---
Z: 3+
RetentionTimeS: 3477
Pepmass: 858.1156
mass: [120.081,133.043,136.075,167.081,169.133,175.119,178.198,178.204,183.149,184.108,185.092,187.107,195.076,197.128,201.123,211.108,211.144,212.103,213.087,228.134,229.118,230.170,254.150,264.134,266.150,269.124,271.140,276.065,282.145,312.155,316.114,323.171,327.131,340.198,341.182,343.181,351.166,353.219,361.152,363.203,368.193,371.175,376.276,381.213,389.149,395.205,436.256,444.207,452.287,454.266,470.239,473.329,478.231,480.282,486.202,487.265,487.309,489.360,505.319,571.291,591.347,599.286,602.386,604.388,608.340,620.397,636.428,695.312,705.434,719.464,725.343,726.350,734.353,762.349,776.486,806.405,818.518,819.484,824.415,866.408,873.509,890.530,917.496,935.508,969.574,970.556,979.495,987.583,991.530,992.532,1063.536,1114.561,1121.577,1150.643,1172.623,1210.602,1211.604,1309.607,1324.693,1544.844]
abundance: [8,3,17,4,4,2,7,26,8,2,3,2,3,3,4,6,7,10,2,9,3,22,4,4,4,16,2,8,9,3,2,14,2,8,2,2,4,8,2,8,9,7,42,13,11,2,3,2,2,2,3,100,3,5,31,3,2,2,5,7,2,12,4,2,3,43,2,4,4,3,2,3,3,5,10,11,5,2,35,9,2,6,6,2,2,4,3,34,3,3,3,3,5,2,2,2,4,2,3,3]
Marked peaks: {"y_1": 376.276, "y_2": 473.329, "y_3": 620.397, "y_4": 719.464, "y_5": 776.486, "y_6": 890.530, "y_7": 987.583, "y_8": 1150.643, "b_2": 228.134, "b_4": 444.207, "b_7": 725.343, "b_8": 824.415, "b_12": 1309.607, "y_3-H2O": 602.386, "y_6-NH3": 873.509, "y_7-NH3": 970.556, "b_2-NH3": 211.108, "b_3-NH3": 312.155, "b_8-H2O": 806.405, "internal PS-H2O": 167.081, "internal VP-CO": 169.133, "internal PI-CO": 183.149, "internal PN-CO": 184.108, "internal PS": 185.092, "internal SV": 187.107, "internal VP": 197.128, "internal DL-CO": 201.123, "internal PI": 211.144, "internal PN": 212.103, "internal DP": 213.087, "internal DL": 229.118, "internal PPS-H2O": 264.134, "internal PNG": 269.124, "internal NGV": 271.140, "internal C(cam)D": 276.065, "internal PPS": 282.145, "internal PNGV": 368.193, "internal PIC(cam)": 371.175, "internal PPSV": 381.213, "internal IC(cam)D": 389.149, "internal PIC(cam)D": 486.202, "internal PPSVPI": 591.347, "internal PIC(cam)DL": 599.286, "internal PIC(cam)DLY": 762.349, "immonium F": 120.081, "immonium C(cam)": 133.043, "immonium Y": 136.075, "intact tag": 230.170}
ID: VQTDPPSVPIC(cam)DLYPNGVFPK(tmt) - near certain
Modifications: carbamidomethylation on C11 and a TMT 6/10/11-plex tag on K21
Monoisotopic mass: 2571.3246 Da
Mass error: +0.1 ppm
Matched intensity: 72%
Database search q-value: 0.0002
Source protein: Methionine aminopeptidase 2 (Metap2, O08663)
Neutral mass: 2571.325 Da
Residues whose order the peaks leave open: V1-Q2, T3-D4, P5-S7, P9-D12

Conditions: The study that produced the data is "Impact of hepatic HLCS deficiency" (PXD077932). The sample comes from Mus musculus. Cleavage enzyme: trypsin. Instrument used: Orbitrap Fusion Lumos. Fragmentation used: HCD.